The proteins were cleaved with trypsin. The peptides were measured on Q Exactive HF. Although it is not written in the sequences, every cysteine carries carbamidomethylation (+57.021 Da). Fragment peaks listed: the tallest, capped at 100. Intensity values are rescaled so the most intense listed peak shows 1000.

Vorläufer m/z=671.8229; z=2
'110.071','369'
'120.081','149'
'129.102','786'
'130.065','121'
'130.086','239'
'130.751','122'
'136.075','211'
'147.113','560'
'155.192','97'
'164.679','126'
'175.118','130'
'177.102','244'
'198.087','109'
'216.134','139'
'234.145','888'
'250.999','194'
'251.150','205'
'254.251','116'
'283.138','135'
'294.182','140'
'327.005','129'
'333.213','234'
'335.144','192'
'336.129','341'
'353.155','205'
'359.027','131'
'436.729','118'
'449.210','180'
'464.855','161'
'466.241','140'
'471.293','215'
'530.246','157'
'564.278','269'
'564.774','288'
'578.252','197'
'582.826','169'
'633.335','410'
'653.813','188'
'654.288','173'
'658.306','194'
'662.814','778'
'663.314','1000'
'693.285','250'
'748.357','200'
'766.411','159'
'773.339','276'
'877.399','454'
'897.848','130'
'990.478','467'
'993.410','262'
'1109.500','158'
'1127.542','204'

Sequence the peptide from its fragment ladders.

With a charge of 2+, the precursor at m/z 671.8229 amounts to 1341.631 Da as a neutral molecule.

Starting from water plus a proton (19.018), the y series reads from the C-terminus:
y1 147.113: +128.095 = K
y2 234.145: +87.032 = S
y3 333.213: +99.068 = V
y5 633.335: +300.122 = maybe H + Y, or N + W; order not shown
y6 748.357: +115.022 = D
y7 877.399: +129.042 = E
y8 990.478: +113.079 = L/I
y9 1127.542: +137.064 = H
MH+ - last y ion: 215.10 = maybe N + T, or Q + S; order not shown

b-ion ladder, read starting at the N-terminus, from a single proton (1.007):
b ion 353.155: +352.148 = a gap of unknown composition
b ion 466.241: +113.086 = L/I
b ion 1109.500: +643.259 = a gap of unknown composition
Delta mass, final b ion to full peptide (MH+ minus water): 215.13 = maybe K + S; order not shown

Together the steps give {215.10}HLED{300.122}VSK, with each open stretch written as its mass. I and L are not distinguished.

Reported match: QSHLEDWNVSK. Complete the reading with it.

- QS: calculated 215.091, observed 215.10
- WN: calculated 300.122, observed 300.122
Whole peptide: calculated 1341.631 Da, measured 1341.631.

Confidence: almost certain, 99%
Interpreted peaks:
147.113 → y1
234.145 → y2
333.213 → y3
633.335 → y5
748.357 → y6
877.399 → y7
990.478 → y8
1127.542 → y9
564.278 → y9^2
353.155 → b3
466.241 → b4
1109.500 → b9
129.102 → y1-18
130.086 → y1-17
216.134 → y2-18
198.087 → b2-18
335.144 → b3-18
336.129 → b3-17
449.210 → b4-17
578.252 → b5-17
693.285 → b6-17
993.410 → b8-17
662.814 → prec-18^2
663.314 → prec-17^2
251.150 → HL internal
110.071 → H immonium